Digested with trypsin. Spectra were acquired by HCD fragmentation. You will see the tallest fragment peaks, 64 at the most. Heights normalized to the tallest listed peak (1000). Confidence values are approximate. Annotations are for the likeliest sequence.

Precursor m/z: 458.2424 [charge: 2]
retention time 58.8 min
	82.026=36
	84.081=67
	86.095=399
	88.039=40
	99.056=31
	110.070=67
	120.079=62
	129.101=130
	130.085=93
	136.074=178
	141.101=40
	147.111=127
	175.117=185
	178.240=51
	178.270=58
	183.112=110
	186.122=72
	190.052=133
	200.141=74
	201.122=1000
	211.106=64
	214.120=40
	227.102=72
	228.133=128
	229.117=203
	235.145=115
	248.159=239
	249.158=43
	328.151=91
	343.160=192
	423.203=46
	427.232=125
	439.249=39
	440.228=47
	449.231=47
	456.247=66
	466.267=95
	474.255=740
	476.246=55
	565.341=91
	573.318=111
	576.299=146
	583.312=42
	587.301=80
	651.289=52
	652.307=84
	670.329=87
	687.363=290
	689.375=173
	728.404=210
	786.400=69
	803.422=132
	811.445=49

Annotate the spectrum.
y1 = 147.111; y2 = 248.159; y4 = 474.255; y5 = 573.318; y6 = 687.363; b2 = 229.117; b3 = 343.160; y1-H2O = 129.101; y1-NH3 = 130.085; y4-H2O = 456.247; y6-NH3 = 670.329; b2-H2O = 211.106; b6-NH3 = 651.289; a1 = 88.039; a2 = 201.122; prec-H2O²⁺ = 449.231; int(NV-CO) = 186.122; int(NV) = 214.120; int(PE) = 227.102; int(LN) = 228.133; int(PET) = 328.151; imm K-NH3 = 84.081; imm L/I = 86.095

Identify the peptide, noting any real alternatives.
DLNVPETK - 0.98

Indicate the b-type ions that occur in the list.
b2 and b3.

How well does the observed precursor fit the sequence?
Compared with the calculated m/z (458.2427), the error amounts to -0.7 ppm.

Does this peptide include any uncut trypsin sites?
The peptide contains none.